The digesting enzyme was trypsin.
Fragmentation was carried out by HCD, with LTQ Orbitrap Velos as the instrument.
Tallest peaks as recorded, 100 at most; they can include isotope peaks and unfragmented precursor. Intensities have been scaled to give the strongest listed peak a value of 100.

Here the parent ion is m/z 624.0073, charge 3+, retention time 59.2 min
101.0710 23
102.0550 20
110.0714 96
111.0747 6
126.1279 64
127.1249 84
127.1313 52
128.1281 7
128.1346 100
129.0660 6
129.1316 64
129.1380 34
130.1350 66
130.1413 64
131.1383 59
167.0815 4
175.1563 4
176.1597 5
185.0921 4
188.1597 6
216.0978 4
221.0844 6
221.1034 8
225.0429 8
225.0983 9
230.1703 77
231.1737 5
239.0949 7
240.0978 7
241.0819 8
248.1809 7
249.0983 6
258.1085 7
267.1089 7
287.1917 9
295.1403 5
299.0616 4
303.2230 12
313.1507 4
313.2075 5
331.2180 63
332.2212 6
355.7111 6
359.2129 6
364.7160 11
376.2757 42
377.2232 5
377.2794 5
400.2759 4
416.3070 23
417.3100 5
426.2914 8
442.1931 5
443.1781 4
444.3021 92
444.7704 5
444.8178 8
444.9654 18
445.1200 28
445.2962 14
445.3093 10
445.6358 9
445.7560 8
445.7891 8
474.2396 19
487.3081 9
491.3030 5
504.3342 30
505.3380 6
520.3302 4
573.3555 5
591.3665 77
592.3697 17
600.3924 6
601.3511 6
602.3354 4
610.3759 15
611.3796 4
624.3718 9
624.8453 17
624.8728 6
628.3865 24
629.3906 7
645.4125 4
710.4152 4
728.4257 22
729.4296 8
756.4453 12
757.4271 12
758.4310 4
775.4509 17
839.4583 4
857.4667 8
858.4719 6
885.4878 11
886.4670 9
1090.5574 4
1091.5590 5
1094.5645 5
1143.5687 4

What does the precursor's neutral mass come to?
The calculation (m/z − 1.00728) × 3 returns 1869.000 Da.

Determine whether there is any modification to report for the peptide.
Yes. Modification entry: a TMT 6/10/11-plex tag on the N-terminus and a TMT 6/10/11-plex tag on K12.

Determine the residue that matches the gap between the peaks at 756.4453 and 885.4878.
The gap equals 129.0425 and corresponds to glutamate (E), which has a residue mass of 129.0426.

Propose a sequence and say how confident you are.
[TMT6plex]-TIPSQEQEHSQK[TMT6plex]
Confidence in the match: 0.99
Lower-ranked matches: none

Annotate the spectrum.
- y1 +K[TMT6plex], 376.2757
- y2 +Q, 504.3342
- y3 +S, 591.3665
- y4 +H, 728.4257
- y4²⁺, 364.7160
- y5 +E, 857.4667
- b1 +[TMT6plex]-T, 331.2180
- b2 +I, 444.3021
- b4 +PS, 628.3865
- b5 +Q, 756.4453
- b6 +E, 885.4878
- y2-NH3, 487.3081
- y3-H2O, 573.3555
- y4-H2O, 710.4152
- y4-H2O²⁺, 355.7111
- y5-H2O, 839.4583
- b2-H2O, 426.2914
- b4-H2O, 610.3759
- a1, 303.2230
- a2, 416.3070
- a4, 600.3924
- int. PS-H2O, 167.0815
- int. PS, 185.0921
- int. SQ, 216.0978
- int. HS, 225.0983
- int. QE-H2O, 240.0978
- int. EH-H2O, 249.0983
- int. QE, 258.1085
- int. EH, 267.1089
- int. PSQ-H2O, 295.1403
- int. PSQ, 313.1507
- int. PSQE, 442.1931
- imm(Q), 101.0710
- imm(E), 102.0550
- imm(H), 110.0714
- cleaved tag, 230.1703
- tag reporter, 126.1279
- tag reporter, 127.1249
- tag reporter, 127.1313
- tag reporter, 128.1281
- tag reporter, 128.1346
- tag reporter, 129.1316
- tag reporter, 129.1380
- tag reporter, 130.1350
- tag reporter, 130.1413
- tag reporter, 131.1383
- imm(H) isotope, 111.0747
- cleaved tag isotope, 231.1737
- b1 isotope, 332.2212
- y1 isotope, 377.2794
- a2 isotope, 417.3100
- y2 isotope, 505.3380
- y3 isotope, 592.3697
- b4-H2O isotope, 611.3796
- b4 isotope, 629.3906
- y4 isotope, 729.4296
- y5 isotope, 858.4719